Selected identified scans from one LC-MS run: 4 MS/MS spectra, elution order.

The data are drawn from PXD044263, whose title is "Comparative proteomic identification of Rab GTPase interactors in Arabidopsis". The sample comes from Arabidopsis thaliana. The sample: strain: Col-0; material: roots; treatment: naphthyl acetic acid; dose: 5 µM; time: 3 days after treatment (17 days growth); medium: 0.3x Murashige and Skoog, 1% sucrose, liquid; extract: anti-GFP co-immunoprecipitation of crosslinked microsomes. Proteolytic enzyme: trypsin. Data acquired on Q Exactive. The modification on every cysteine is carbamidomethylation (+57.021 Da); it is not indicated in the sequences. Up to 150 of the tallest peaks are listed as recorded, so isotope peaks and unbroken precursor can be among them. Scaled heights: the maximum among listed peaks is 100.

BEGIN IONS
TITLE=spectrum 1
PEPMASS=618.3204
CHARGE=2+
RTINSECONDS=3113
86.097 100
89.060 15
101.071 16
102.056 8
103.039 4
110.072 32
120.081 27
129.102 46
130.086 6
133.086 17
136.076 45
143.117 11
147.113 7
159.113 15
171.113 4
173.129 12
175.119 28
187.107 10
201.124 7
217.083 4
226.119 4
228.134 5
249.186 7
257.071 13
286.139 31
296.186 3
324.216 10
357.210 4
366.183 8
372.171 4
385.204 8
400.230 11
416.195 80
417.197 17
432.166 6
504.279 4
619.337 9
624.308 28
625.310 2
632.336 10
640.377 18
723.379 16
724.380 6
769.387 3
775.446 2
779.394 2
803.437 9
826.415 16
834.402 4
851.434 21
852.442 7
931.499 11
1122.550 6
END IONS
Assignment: IGDVQVSAFGSR (prob. 99%)
Formula: C53H86N16O18
Error: -3.5 ppm
Share of listed intensity explained: 40%
Ions assigned:
mz,ion
86.097,immonium L/I
286.139,b3
175.119,y1
624.308,y6
120.081,immonium F
851.434,y8
101.071,immonium Q
723.379,y7
143.117,a2
385.204,b4
852.442,y8 isotope
1122.550,y11
724.380,y7 isotope
834.402,y8-NH3
171.113,b2
357.210,a4
625.310,y6 isotope

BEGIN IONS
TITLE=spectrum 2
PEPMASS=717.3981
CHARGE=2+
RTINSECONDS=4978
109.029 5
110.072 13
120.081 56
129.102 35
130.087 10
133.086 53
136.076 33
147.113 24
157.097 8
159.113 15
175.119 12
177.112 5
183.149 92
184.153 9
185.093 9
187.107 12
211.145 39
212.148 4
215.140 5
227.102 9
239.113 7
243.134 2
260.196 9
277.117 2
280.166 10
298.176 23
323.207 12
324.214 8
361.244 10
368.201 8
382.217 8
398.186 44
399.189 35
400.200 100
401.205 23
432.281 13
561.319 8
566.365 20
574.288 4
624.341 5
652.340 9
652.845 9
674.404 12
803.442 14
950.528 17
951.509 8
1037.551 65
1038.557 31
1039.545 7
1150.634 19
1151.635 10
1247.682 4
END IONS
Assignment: VSPLSFELEATLK (prob. 99%)
Formula: C66H108N14O21
Error: +0.2 ppm
Share of listed intensity explained: 40%
Ions assigned:
mz,ion
1037.551,y9
120.081,immonium F
129.102,y1-H2O
1038.557,y9 isotope
147.113,y1
298.176,internal SPL
1150.634,y10
950.528,y8
159.113,a2
803.442,y7
432.281,y4
674.404,y6
187.107,b2
130.087,y1-NH3
1151.635,y10 isotope
361.244,y3
280.166,internal SPL-H2O
260.196,y2
561.319,y5
624.341,y11++
1247.682,y11
574.288,internal PLSFE

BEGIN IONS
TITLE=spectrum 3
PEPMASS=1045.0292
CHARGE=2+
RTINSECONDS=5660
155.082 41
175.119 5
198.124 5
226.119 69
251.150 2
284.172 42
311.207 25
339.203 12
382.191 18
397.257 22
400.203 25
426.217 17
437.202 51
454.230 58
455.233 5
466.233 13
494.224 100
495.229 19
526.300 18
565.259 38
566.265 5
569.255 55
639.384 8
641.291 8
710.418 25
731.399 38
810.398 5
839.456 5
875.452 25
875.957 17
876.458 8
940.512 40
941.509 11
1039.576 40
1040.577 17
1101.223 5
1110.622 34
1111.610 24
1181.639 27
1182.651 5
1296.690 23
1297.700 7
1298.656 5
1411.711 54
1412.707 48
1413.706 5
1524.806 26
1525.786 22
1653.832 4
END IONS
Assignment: (pyro)-QDLPGALDDAAVTEALELHK (prob. 99%)
Formula: C91H145N23O33
Error: +3.0 ppm
Share of listed intensity explained: 83%
Source protein: ADP-ribosylation factor 3 (ARF3, P40940)
Residues: 128-147
Species: Arabidopsis thaliana
Ions assigned:
mz,ion
494.224,b5
226.119,internal PGA
454.230,internal PGALD
569.255,internal PGALDD
1411.711,y13
437.202,b4
1412.707,y13 isotope
284.172,y2
155.082,internal PG
1039.576,y9
940.512,y8
565.259,b6
1110.622,y10
1181.639,y11
1524.806,y14
710.418,y6
875.452,y17++
1296.690,y12
397.257,y3
495.229,b5 isotope
526.300,y4
1040.577,y9 isotope
875.957,y17++ isotope
466.233,a5
339.203,internal LPGA
941.509,y8 isotope
876.458,y17++ 2nd isotope
639.384,y5
1297.700,y12 isotope
1413.706,y13 2nd isotope
1182.651,y11 isotope
455.233,internal PGALD isotope
839.456,y7
566.265,b6 isotope
251.150,internal LH

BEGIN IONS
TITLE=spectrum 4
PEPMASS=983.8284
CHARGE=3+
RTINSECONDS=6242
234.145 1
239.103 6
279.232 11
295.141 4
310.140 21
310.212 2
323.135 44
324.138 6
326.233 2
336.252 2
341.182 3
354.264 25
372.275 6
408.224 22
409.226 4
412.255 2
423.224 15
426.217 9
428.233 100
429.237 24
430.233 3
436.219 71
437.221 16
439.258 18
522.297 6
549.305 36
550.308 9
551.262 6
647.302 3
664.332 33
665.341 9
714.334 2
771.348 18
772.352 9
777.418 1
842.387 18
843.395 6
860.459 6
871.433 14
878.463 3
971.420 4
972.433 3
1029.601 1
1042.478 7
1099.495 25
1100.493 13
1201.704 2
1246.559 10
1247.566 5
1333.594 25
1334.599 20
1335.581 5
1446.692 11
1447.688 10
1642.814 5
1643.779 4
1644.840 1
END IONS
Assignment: (pyro)-QNPLIDITATLGSPVISFGAEAGYDTTSK (prob. 99%)
Formula: C131H205N31O46
Error: -0.7 ppm
Share of listed intensity explained: 65%
Ions assigned:
mz,ion
436.219,b4
323.135,b3
549.305,b5
664.332,b6
1333.594,y13
1099.495,y11
408.224,a4
1334.599,y13 isotope
771.348,y7
842.387,y8
439.258,internal PLID
437.221,b4 isotope
1100.493,y11 isotope
1446.692,y14
1246.559,y12
1447.688,y14 isotope
665.341,b6 isotope
550.308,b5 isotope
772.352,y7 isotope
1042.478,y10
324.138,b3 isotope
551.262,y5
843.395,y8 isotope
860.459,b8-H2O
1642.814,y16
1247.566,y12 isotope
971.420,y9
409.226,a4 isotope
295.141,a3
878.463,b8
647.302,b6-NH3
341.182,internal GSPV
310.212,internal PVI
714.334,y6
234.145,y2
777.418,b7